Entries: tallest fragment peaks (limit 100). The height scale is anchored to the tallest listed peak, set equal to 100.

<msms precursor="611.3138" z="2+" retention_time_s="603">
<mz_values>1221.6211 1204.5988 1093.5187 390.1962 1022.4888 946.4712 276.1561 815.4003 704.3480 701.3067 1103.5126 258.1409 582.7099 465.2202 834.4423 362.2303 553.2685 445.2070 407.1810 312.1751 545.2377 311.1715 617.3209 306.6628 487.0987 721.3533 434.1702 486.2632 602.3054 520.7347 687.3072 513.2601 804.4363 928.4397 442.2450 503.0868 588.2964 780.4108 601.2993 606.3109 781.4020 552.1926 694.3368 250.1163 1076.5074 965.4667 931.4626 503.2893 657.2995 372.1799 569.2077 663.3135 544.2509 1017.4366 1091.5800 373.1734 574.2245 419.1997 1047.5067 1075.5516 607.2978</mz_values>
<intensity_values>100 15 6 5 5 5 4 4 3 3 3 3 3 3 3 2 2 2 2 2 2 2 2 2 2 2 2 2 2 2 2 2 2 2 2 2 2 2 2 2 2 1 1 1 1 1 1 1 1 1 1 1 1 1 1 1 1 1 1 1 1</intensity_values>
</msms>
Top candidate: KAGANYNINEK (prob. 0.99)
PTMs: none
Theoretical neutral mass: 1220.6149 Da
Intensity explained: 63%
Bonds covered: 8 of 10
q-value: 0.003
Protein's organism: Flavobacterium johnsoniae
Neutral mass: 1220.613 Da
Cleavage: one end was not made by the enzyme
Interpreted peaks: 258.1409 [y2-18]; 276.1561 [y2]; 311.1715 [b4-17]; 373.1734 [y3-17]; 390.1962 [y3]; 442.2450 [b5]; 465.2202 [b9-17(2+)]; 486.2632 [y4-17]; 503.2893 [y4]; 602.3054 [parent-18(2+)]; 617.3209 [y5]; 815.4003 [b8-17]; 946.4712 [b9]; 965.4667 [y8]; 1022.4888 [y9]; 1076.5074 [y10-17]; 1093.5187 [y10]; 1221.6211 [parent]

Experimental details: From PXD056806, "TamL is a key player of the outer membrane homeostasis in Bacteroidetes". Sample species: Flavobacterium johnsoniae. The protease used was trypsin. The measurements were made on timsTOF Pro.